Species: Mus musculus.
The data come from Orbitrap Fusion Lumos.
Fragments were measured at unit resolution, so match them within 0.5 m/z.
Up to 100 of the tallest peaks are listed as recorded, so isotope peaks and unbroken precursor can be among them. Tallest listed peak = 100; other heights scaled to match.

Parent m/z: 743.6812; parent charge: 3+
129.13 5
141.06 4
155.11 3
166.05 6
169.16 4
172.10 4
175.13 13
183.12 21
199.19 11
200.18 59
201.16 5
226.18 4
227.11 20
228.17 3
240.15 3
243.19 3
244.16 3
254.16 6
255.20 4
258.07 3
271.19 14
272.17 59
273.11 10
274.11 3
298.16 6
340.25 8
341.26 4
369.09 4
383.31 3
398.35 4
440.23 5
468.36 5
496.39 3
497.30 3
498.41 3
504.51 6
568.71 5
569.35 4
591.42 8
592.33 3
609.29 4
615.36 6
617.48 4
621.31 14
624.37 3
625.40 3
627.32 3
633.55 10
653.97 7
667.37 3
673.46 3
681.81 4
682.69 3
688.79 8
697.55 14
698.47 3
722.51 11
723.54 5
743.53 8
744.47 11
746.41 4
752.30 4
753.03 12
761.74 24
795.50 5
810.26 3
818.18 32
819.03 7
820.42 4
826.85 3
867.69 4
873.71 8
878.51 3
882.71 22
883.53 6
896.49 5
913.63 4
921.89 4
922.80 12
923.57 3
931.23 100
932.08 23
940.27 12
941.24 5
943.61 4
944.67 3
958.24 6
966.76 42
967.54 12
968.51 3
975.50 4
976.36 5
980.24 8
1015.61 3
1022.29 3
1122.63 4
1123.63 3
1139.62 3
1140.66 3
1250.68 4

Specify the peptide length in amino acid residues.
The peptide is 20 residues long.

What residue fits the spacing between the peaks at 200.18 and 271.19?
The separation is 71.01, consistent with alanine (A) at residue mass 71.04.

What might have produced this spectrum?
AQAPELQQEEERPGAVGS(+79.97)PR 99%

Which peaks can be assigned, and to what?
mz,ion
172.10,a2
175.13,y1
183.12,b2-17
200.18,b2
243.19,a3
271.19,b3
272.17,y2
340.25,a4
398.35,y4-98
621.31,y16^3 or y17-98^3
625.40,y7-98
633.55,y12-98^2
697.55,y13-98^2
722.51,y8-98
746.41,y13^2
761.74,y14-98^2
818.18,b15^2
820.42,y8
878.51,y9-98
882.71,y16-98^2
922.80,y16-18^2 or y16-17^2
931.23,y17-98^2 or y16^2
966.76,y18-98^2
976.36,y9
980.24,y17^2
1015.61,y18^2

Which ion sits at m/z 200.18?
The peak at m/z 200.18 comes from b2, that is, the first 2 residues (AQ), charge 1+.

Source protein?
IQ motif and SEC7 domain-containing protein 3 (Iqsec3, Q3TES0), residues 239 to 258.